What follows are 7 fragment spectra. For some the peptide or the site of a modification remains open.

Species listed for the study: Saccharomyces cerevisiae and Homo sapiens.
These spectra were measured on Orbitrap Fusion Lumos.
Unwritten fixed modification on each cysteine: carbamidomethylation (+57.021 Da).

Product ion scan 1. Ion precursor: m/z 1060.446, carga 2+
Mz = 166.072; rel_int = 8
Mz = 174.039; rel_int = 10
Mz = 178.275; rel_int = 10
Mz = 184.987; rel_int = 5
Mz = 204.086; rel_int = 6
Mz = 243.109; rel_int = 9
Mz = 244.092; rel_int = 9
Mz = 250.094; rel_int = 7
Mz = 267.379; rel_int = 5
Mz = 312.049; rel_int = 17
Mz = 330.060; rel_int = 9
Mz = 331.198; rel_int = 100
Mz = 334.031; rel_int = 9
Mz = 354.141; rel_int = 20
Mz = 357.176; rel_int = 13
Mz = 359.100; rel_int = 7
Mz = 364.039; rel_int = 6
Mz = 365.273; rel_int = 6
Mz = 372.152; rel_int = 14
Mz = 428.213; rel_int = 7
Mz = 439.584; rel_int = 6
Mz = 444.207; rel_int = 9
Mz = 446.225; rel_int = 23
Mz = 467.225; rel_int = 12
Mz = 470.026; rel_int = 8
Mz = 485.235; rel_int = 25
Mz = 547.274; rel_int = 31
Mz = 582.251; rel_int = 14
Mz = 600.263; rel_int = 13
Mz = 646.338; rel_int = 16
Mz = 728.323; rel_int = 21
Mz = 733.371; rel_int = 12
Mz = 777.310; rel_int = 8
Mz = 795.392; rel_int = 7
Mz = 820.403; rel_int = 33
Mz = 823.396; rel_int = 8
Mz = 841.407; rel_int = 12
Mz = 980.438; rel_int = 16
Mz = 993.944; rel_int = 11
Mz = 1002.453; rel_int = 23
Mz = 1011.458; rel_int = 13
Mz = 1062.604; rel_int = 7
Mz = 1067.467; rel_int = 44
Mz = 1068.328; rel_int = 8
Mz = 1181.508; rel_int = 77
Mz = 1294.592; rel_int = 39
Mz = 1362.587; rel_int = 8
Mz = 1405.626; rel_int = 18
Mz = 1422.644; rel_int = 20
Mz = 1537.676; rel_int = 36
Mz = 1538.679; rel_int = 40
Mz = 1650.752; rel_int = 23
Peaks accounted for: 244.092 b_3-H3PO4 | 331.198 y_3 | 357.176 internal QLD | 372.152 b_4-H3PO4 | 428.213 y_4-H2O | 446.225 y_4 | 485.235 b_5-H3PO4 | 547.274 y_5 | 582.251 y_11-H2O++ | 600.263 b_6-H3PO4 | 646.338 y_6 | 728.323 b_7-H3PO4 | 733.371 y_7 | 820.403 y_8 | 841.407 b_8-H3PO4 | 980.438 y_9 | 1011.458 prec-H3PO4++ | 1067.467 y_10 | 1181.508 y_11 | 1294.592 y_12 | 1405.626 y_13-NH3 | 1422.644 y_13 | 1537.676 y_14 | 1538.679 y_14 13C | 1650.752 y_15
Suggested sequence: SSS(ph)QLDQLNSCSSVTDPSK (40%) or SS(ph)SQLDQLNSCSSVTDPSK (30%) or S(ph)SSQLDQLNSCSSVTDPSK (30%)
Neutral mass: 2118.877 Da

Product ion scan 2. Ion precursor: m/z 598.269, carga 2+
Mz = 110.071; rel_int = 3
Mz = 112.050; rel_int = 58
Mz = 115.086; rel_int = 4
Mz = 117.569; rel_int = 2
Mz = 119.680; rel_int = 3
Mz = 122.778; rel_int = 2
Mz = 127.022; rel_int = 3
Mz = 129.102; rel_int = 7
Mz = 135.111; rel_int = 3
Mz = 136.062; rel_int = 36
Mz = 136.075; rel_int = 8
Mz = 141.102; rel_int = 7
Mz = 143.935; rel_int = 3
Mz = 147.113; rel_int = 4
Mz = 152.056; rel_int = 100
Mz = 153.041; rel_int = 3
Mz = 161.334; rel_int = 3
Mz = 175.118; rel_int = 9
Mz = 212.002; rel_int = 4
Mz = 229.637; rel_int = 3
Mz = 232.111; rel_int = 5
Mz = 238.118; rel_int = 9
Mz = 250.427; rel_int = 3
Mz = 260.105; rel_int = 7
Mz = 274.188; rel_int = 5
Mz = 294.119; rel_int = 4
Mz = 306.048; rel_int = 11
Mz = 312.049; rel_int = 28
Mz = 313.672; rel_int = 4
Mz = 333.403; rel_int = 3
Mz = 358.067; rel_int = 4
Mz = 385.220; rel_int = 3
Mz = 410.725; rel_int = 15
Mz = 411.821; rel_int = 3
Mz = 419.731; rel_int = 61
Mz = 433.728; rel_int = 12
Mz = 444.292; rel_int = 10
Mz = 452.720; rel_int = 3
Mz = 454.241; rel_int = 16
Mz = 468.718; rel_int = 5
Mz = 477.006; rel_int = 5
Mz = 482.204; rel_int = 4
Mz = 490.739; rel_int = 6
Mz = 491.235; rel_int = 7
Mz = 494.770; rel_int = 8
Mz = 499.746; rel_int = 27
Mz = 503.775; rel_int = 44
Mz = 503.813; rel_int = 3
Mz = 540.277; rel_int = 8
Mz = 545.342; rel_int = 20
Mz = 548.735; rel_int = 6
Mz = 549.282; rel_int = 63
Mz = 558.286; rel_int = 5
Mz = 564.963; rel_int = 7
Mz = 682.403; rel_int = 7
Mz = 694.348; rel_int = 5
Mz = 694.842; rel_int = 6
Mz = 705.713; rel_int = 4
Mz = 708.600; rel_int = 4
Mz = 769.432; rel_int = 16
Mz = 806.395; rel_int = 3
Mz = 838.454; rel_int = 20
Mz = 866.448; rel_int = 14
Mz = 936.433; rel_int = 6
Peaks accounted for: 110.071 Imm-H | 175.118 y_1 | 232.111 a_2 | 260.105 b_2 | 274.188 y_2 | 385.220 y_7++ | 419.731 y_8-H3PO4++ | 444.292 y_4 | 468.718 y_8++ | 499.746 y_9-H3PO4++ | 545.342 y_5 | 548.735 y_9++ | 549.282 prec-H3PO4++ | 682.403 y_6 | 769.432 y_7 | 838.454 y_8-H3PO4 | 936.433 y_8
Suggested sequence: VCS(ph)SHTGLVR (98%)
Chemical formula: C45H79N16O18PS
Intensity explained: 35%
Bonds covered: 8 of 9
Neutral mass: 1194.523 Da

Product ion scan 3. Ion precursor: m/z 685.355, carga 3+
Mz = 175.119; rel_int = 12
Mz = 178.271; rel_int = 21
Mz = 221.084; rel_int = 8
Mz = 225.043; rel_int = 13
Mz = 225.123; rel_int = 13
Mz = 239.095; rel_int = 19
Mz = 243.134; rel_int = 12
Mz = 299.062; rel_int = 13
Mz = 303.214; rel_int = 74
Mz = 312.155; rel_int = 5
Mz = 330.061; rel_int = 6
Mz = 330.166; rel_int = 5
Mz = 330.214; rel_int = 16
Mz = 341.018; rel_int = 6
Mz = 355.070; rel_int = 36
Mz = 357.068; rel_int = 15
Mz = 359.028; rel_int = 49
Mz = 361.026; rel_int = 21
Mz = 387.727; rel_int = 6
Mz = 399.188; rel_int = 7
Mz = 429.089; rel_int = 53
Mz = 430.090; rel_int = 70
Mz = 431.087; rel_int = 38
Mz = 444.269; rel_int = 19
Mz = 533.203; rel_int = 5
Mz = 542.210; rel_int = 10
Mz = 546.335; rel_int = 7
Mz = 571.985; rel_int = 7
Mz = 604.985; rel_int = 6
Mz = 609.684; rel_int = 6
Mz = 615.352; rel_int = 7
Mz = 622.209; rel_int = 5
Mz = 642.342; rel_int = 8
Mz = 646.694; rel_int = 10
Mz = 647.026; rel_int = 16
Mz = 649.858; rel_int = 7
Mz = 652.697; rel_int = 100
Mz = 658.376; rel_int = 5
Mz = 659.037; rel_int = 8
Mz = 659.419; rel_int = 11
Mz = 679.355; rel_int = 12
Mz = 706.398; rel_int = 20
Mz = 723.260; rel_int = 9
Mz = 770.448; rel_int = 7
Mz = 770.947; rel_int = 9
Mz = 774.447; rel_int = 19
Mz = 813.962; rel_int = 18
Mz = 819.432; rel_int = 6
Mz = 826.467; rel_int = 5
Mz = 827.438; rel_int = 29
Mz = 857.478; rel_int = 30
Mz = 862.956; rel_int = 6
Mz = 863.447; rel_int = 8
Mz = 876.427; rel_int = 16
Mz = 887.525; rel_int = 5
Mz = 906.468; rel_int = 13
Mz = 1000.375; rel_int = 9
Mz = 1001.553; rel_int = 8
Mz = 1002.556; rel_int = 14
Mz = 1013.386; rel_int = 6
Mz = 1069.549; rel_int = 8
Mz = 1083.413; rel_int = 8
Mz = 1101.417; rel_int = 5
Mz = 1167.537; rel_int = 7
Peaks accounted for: 175.119 y_1 | 225.123 b_2-H2O | 243.134 b_2 | 303.214 y_2 | 312.155 b_3-H2O | 330.166 b_3 | 330.214 y_5++ | 387.727 y_6++ | 399.188 b_4-H2O | 444.269 y_7++ | 546.335 y_4 | 615.352 y_10++ | 642.342 y_16+++ | 649.858 y_11-H3PO4++ | 652.697 prec-H3PO4+++ | 658.376 b_6 | 659.419 y_5 | 679.355 prec-H2O+++ | 706.398 y_12-H3PO4++ | 770.448 y_13-H3PO4++ | 770.947 y_13-H3PO4++ 13C | 774.447 y_6 | 813.962 y_14-H3PO4++ | 819.432 y_13++ | 826.467 b_8-H3PO4 | 827.438 b_15-H3PO4++ | 857.478 y_15-H3PO4++ | 862.956 y_14++ | 863.447 y_14++ 13C | 876.427 b_15++ | 887.525 y_7 | 906.468 y_15++ | 1002.556 y_8 | 1069.549 b_10-H3PO4 | 1167.537 b_10
Suggested sequence: (ac)-SLSSKLS(ph)VQDLDLKDKR (99%)
Chemical formula: C84H149N24O33P
Intensity explained: 53%
Bonds covered: 13 of 16
Neutral mass: 2053.043 Da

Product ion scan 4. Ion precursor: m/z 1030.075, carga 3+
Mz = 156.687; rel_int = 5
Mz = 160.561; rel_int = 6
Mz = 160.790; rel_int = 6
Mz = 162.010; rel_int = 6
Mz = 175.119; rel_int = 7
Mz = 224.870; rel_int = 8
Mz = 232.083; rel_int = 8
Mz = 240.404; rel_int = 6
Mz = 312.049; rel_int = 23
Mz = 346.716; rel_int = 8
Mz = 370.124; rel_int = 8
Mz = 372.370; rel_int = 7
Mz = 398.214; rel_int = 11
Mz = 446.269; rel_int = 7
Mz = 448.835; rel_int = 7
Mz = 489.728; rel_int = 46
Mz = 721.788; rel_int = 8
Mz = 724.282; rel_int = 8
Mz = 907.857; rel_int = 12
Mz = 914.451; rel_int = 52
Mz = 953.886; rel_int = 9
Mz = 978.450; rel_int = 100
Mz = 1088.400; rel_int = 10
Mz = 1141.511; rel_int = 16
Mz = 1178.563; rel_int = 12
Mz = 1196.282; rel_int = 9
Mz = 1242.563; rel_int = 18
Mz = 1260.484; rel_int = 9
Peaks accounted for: -
Suggested sequence: unidentified
Neutral mass: 3087.203 Da

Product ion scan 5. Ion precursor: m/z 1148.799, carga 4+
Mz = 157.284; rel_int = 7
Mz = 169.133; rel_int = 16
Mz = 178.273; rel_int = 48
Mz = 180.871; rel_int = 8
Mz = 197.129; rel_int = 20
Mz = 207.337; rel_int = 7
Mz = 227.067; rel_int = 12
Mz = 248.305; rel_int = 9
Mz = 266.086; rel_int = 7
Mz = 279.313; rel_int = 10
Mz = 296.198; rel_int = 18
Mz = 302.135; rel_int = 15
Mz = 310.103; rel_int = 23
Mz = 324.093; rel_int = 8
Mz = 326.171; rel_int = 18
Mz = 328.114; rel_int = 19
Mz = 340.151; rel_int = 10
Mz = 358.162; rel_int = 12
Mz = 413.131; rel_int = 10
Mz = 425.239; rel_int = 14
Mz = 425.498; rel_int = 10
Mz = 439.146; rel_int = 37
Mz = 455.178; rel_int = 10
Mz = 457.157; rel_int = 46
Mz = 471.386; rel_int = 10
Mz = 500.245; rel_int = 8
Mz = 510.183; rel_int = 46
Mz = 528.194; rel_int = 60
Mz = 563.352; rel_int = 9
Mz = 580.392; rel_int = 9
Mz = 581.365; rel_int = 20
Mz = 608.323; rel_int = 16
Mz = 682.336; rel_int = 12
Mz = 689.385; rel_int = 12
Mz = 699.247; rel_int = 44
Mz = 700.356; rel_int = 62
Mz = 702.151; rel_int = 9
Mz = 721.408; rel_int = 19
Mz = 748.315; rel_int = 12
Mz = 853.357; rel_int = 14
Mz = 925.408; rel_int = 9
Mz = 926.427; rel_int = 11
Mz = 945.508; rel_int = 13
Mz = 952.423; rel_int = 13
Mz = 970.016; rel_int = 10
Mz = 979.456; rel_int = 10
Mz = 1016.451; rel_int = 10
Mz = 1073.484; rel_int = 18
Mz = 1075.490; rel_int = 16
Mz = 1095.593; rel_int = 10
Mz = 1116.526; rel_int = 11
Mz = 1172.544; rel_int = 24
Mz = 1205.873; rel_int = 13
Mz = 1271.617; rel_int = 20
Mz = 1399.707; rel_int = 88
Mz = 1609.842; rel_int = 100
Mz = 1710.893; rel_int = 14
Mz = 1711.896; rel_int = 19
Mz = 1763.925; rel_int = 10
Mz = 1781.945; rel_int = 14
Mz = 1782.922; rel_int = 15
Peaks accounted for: -
Suggested sequence: no confident match
Neutral mass: 4591.167 Da

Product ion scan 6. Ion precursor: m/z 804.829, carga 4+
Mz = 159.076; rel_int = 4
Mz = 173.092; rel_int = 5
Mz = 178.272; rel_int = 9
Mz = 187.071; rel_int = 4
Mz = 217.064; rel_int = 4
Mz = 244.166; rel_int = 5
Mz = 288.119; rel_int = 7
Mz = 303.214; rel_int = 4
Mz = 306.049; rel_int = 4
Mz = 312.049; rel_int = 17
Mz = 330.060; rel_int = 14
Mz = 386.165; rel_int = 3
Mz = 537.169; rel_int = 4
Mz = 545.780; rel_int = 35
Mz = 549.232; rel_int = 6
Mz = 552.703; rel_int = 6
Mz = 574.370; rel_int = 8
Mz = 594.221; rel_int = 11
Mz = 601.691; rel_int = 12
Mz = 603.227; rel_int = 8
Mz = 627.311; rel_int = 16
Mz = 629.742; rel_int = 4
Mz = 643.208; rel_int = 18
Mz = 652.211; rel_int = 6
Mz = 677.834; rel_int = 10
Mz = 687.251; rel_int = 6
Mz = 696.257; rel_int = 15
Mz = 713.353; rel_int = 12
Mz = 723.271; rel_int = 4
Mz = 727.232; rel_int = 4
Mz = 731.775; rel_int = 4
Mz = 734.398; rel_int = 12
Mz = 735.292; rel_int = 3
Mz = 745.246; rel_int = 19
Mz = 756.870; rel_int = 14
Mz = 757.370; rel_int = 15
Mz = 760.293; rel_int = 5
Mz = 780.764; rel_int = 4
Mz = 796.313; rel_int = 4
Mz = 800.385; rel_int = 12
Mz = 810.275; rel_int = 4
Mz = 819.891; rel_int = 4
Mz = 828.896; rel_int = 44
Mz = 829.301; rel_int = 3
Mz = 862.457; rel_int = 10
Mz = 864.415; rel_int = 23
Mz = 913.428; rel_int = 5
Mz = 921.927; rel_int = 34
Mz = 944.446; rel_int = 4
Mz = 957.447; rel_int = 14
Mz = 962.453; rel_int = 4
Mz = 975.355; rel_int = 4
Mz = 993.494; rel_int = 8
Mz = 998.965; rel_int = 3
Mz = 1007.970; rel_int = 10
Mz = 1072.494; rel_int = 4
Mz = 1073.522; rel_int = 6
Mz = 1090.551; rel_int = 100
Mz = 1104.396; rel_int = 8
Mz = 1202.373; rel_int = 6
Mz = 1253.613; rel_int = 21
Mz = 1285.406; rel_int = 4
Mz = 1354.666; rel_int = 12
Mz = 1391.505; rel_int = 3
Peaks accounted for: 159.076 internal SA | 173.092 internal TA | 187.071 internal AD | 217.064 b_2-H3PO4 | 288.119 internal TAD | 303.214 y_2 | 537.169 b_8++ | 545.780 y_9++ | 552.703 b_9-H3PO4++ | 574.370 y_5 | 601.691 b_9++ | 603.227 b_10-H3PO4++ | 627.311 y_10++ | 643.208 b_10-H2O++ | 652.211 b_10++ | 677.834 y_11++ | 696.257 b_12-H3PO4++ | 713.353 y_12++ | 727.232 b_6-H3PO4 | 731.775 b_13-H3PO4++ | 734.398 y_6 | 745.246 b_12++ | 756.870 y_13++ | 757.370 y_13++ 13C | 760.293 b_14-H3PO4++ | 780.764 b_13++ | 800.385 y_14++ | 819.891 y_15-H2O++ | 828.896 y_15++ | 862.457 y_7 | 864.415 y_16++ | 921.927 y_17++ | 957.447 y_18++ | 975.355 b_8-H3PO4 | 993.494 y_8 | 998.965 y_19-H2O++ | 1007.970 y_19++ | 1072.494 y_20++ | 1073.522 y_9-NH3 | 1090.551 y_9 | 1104.396 b_9-H3PO4 | 1202.373 b_9 | 1253.613 y_10 | 1285.406 b_10-H2O | 1354.666 y_11 | 1391.505 b_12-H3PO4
Suggested sequence: M(ox)S(ph)DEEHTFETADAGSSATYPMQCSALRK (85%) or M(ox)SDEEHT(ph)FETADAGSSATYPMQCSALRK (10%)
Chemical formula: C128H199N36O53PS3
Intensity explained: 84%
Bonds covered: 17 of 27
Neutral mass: 3215.287 Da

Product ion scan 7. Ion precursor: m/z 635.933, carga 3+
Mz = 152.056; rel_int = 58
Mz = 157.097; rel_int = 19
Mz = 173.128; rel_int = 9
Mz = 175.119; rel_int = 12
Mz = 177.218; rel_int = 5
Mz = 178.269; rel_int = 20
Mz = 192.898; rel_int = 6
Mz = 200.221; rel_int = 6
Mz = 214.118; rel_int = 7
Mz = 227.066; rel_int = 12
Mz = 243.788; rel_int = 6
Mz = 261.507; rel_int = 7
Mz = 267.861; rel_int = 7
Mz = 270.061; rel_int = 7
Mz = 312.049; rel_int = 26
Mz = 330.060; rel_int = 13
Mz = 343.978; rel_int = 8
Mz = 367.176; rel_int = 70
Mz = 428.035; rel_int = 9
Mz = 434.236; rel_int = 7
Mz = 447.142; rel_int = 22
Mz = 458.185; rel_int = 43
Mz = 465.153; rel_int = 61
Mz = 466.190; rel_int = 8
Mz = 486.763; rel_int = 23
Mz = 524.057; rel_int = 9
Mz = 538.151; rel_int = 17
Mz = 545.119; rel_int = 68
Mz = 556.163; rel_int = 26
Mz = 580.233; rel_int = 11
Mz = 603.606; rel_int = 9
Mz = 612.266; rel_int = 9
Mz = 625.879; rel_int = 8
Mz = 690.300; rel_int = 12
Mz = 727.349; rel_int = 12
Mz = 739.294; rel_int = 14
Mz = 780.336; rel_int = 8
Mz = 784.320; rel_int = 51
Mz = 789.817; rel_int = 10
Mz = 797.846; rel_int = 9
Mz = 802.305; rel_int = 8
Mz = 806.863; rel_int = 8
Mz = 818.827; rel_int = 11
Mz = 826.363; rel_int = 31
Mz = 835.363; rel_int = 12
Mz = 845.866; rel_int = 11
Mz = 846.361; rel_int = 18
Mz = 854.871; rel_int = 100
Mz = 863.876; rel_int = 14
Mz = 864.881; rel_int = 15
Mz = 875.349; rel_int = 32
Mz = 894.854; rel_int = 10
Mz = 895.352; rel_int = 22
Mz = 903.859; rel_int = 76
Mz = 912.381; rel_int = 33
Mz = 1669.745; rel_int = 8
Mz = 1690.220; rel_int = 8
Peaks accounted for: 157.097 b_2 | 175.119 y_1 | 214.118 b_3 | 466.190 y_3 | 580.233 y_4 | 690.300 y_13-H3PO4++ | 739.294 y_13++ | 784.320 y_6 | 789.817 y_14++ | 797.846 y_16-H3PO4++ | 826.363 y_17-H3PO4++ | 854.871 y_18-H3PO4++ | 875.349 y_17++ | 894.854 y_18-H2O++ | 895.352 y_8-NH3 | 903.859 y_18++ | 912.381 y_8
Suggested sequence: VGGGGTGRS(ph)GQGAFGNMCR (98%)
Chemical formula: C71H117N28O28PS2
Intensity explained: 39%
Bonds covered: 10 of 18
Neutral mass: 1904.777 Da